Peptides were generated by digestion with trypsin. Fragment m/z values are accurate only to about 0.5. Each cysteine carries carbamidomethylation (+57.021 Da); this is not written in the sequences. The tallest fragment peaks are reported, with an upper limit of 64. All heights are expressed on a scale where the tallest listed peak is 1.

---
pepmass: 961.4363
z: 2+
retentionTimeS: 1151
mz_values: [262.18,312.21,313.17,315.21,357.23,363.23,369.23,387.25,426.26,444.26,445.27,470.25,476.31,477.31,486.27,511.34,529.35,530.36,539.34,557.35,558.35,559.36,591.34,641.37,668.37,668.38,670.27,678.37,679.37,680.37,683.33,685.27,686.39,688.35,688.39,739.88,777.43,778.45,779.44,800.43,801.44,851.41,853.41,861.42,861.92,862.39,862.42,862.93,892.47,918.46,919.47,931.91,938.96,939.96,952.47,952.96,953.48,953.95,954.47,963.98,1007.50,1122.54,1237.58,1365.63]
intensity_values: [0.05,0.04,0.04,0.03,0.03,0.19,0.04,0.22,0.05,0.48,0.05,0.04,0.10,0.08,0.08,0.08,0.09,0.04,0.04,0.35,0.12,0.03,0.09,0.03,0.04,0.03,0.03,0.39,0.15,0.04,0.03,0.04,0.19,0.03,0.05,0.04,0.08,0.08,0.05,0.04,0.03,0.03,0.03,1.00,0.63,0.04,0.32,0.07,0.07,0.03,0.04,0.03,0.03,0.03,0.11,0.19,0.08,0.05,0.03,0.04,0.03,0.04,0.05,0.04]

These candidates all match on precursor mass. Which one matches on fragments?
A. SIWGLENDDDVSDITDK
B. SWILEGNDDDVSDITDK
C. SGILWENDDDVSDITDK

A
How many b and y ions match? 18 for A, 12 for B and 14 for C.

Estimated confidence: 99%
Ions assigned:
861.42	y15++
444.26	b4
678.37	y6
557.35	b5
387.25	b3
363.23	y3
686.39	b6
679.37	y6 isotope
558.35	b5 isotope
952.47	p-H2O++
476.31	y4
529.35	a5
591.34	y5
777.43	y7
892.47	y8
262.18	y2
445.27	b4 isotope
426.26	b4-H2O
369.23	b3-H2O
739.88	y13++
1365.63	y12
800.43	b7
1122.54	y10
539.34	b5-H2O
668.37	b6-H2O
1007.50	y9
683.33	y12++